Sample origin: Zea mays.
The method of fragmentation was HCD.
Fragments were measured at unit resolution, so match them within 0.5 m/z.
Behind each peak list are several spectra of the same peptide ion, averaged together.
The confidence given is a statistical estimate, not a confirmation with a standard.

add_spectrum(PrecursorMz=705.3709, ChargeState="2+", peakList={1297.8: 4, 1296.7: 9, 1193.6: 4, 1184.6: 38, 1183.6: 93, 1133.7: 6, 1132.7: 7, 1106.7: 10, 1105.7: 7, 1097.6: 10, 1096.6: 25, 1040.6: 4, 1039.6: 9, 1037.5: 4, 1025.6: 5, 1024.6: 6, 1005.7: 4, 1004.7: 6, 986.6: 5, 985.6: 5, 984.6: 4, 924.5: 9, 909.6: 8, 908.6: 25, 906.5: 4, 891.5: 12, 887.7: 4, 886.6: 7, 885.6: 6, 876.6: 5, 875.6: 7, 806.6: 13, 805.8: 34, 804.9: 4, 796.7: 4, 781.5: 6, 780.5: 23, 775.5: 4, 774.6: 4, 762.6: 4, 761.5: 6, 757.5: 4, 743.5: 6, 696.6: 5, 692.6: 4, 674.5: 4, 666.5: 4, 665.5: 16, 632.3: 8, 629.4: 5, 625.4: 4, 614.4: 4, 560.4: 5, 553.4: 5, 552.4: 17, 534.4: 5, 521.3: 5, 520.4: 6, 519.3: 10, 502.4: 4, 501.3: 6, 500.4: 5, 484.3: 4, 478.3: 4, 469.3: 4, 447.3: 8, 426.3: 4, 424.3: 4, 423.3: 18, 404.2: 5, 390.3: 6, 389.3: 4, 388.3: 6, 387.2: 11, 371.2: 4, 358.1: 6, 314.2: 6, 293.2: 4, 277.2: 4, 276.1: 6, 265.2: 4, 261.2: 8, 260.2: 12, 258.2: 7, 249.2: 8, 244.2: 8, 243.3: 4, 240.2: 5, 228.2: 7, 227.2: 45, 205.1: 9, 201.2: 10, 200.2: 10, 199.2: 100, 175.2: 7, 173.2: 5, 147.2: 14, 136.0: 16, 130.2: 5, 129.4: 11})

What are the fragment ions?
147.2 -> y1 +K, 260.2 -> y2 +L, 423.3 -> y3 +Y, 552.4 -> y4 +E, 665.5 -> y5 +I, 780.5 -> y6 +D, 908.6 -> y7 +Q, 1039.6 -> y8 +M, 1096.6 -> y9 +G, 1183.6 -> y10 +S, 1296.7 -> y11 +L, 227.2 -> b2 +IL, 314.2 -> b3 +S, 371.2 -> b4 +G, 502.4 -> b5 +M, 243.3 -> y2-NH3, 534.4 -> y4-H2O, 891.5 -> y7-NH3, 484.3 -> b5-H2O, 1132.7 -> b10-H2O, 199.2 -> a2, 136.0 -> Y immonium, 424.3 -> y3 isotope, 553.4 -> y4 isotope, 666.5 -> y5 isotope, 781.5 -> y6 isotope, 909.6 -> y7 isotope, 1040.6 -> y8 isotope, 1097.6 -> y9 isotope, 1184.6 -> y10 isotope, 1297.8 -> y11 isotope

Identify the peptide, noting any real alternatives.
ILSGMQDIEYLK
Posterior probability: 99%

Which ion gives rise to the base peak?
The peak at m/z 199.2 is the ion a2, which here means the first 2 residues (IL), charge 1+, minus CO.